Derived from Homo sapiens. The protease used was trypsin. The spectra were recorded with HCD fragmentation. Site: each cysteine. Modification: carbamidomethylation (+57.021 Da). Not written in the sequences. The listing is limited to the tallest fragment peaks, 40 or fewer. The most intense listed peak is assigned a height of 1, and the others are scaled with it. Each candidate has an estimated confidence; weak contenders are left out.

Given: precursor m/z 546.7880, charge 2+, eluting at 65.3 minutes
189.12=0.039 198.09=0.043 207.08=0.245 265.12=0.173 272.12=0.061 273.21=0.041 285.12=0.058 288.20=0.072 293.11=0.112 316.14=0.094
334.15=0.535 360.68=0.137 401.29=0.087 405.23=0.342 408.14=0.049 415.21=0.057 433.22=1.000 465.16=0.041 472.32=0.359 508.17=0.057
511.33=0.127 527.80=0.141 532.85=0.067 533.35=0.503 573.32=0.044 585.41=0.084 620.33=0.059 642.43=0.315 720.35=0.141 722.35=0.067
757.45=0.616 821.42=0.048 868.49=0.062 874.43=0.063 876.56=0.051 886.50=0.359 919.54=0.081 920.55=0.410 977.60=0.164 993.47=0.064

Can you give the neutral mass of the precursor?
Computed: 1091.561 Da. Method: (m/z − 1.00728) × 2.

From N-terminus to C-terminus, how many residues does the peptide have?
The peptide has 9 residues.

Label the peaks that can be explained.
288.20 = y2; 401.29 = y3; 472.32 = y4; 585.41 = y5; 642.43 = y6; 757.45 = y7; 886.50 = y8; 207.08 = b1; 508.17 = b4; 868.49 = y8-H2O

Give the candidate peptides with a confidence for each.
{"[Carbamyl]-YEDGIALLR": 0.99}

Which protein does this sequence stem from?
Anaphase-promoting complex subunit 7 (ANAPC7, Q9UJX3), residues 458 to 466.

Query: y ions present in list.
y2, y3, y4, y5, y6, y7 and y8.

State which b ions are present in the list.
b1 and b4.

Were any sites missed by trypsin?
No.